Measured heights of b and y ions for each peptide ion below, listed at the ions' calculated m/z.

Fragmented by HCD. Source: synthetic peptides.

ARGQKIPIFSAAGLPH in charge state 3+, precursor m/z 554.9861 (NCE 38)
- 156.077, 0.39 y1
- 207.116, 0.01 b4^2+
- 228.146, 0.04 b2
- 253.130, 1.00 y2
- 271.164, 0.01 b5^2+
- 285.167, 0.03 b3
- 327.706, 0.18 b6^2+
- 366.214, 0.02 y3
- 376.232, 0.11 b7^2+
- 413.226, 0.08 b4
- 423.235, 0.06 y4
- 432.774, 0.02 b8^2+
- 494.272, 0.07 y5
- 505.277, 0.01 y10^2+
- 541.320, 0.37 b5
- 549.825, 0.01 b10^2+
- 565.309, 0.04 y6
- 585.343, 0.01 b11^2+
- 649.372, 0.01 b13^2+
- 652.341, 0.06 y7
- 654.405, 0.18 b6
- 751.457, 0.01 b7
- 799.410, 0.07 y8
- 864.541, 0.01 b8
- 912.494, 0.01 y9
- 1009.547, 0.01 y10
- 1011.610, 0.01 b9
- 1297.738, 0.01 b13

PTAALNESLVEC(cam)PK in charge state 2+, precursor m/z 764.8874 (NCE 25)
- 147.113, 0.21 y1
- 199.108, 0.40 b2
- 244.166, 0.40 y2
- 270.145, 0.40 b3
- 341.182, 0.74 b4
- 404.196, 0.40 y3
- 454.266, 0.54 b5
- 533.239, 0.38 y4
- 568.309, 0.17 b6
- 632.307, 0.33 y5
- 697.352, 0.21 b7
- 716.361, 0.12 y13^2+
- 745.391, 0.16 y6
- 784.384, 0.09 b8
- 832.423, 0.61 y7
- 961.466, 0.43 y8
- 996.536, 0.08 b10
- 1075.509, 1.00 y9
- 1125.579, 0.09 b11
- 1188.593, 0.50 y10
- 1259.630, 0.32 y11
- 1285.609, 0.10 b12
- 1330.667, 0.42 y12
- 1431.715, 0.08 y13

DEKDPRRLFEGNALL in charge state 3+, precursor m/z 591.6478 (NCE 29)
- 132.102, 0.20 y1
- 245.077, 0.01 b2
- 245.186, 0.06 y2
- 373.172, 0.04 b3
- 488.199, 0.42 b4
- 643.372, 0.72 y11^2+
- 672.339, 0.01 b11^2+
- 729.360, 0.24 b12^2+
- 763.398, 0.01 y7
- 764.879, 1.00 b13^2+
- 821.421, 0.51 b14^2+